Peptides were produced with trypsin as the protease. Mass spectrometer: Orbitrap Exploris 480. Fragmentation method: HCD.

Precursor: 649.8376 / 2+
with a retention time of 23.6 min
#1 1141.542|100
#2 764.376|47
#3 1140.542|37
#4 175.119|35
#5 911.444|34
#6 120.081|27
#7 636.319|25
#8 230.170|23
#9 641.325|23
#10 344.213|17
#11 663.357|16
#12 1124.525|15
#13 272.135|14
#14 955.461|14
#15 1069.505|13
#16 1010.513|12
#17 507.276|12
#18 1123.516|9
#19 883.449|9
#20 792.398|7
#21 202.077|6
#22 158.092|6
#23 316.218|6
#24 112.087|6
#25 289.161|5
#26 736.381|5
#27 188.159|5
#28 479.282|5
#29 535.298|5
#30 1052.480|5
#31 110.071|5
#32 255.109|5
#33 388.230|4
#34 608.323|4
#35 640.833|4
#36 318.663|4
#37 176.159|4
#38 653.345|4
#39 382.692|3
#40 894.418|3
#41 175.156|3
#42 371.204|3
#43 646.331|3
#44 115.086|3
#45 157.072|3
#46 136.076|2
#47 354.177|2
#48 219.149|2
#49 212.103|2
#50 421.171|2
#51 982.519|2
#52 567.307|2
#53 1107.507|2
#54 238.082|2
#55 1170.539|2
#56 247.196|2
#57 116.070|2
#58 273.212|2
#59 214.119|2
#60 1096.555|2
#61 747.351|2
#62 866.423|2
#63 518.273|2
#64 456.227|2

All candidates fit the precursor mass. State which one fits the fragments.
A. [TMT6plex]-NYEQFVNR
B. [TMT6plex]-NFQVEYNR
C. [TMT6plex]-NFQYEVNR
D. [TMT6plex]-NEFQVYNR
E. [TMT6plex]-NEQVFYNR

Selected: A, [TMT6plex]-NYEQFVNR. For the b and y ions, the match counts are 13 for A, 5 for B, 7 for C, 5 for D and 5 for E.

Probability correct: 99%
Fragment matches: 112.087: imm R-NH3, 120.081: imm F, 136.076: imm Y, 158.092: y1-NH3, 175.119: y1, 214.119: internal VN, 230.170: tag ion, 272.135: y2-NH3, 289.161: y2, 316.218: a1, 344.213: b1, 371.204: y3-NH3, 388.230: y3, 421.171: internal YEQ, 479.282: a2, 507.276: b2, 518.273: y4-NH3, 535.298: y4, 608.323: a3, 636.319: b3, 640.833: parent-H2O^2, 641.325: parent-NH3^2, 646.331: y5-NH3, 663.357: y5, 736.381: a4, 747.351: b4-NH3, 764.376: b4, 792.398: y6, 883.449: a5, 894.418: b5-NH3, 911.444: b5, 955.461: y7, 982.519: a6, 1010.513: b6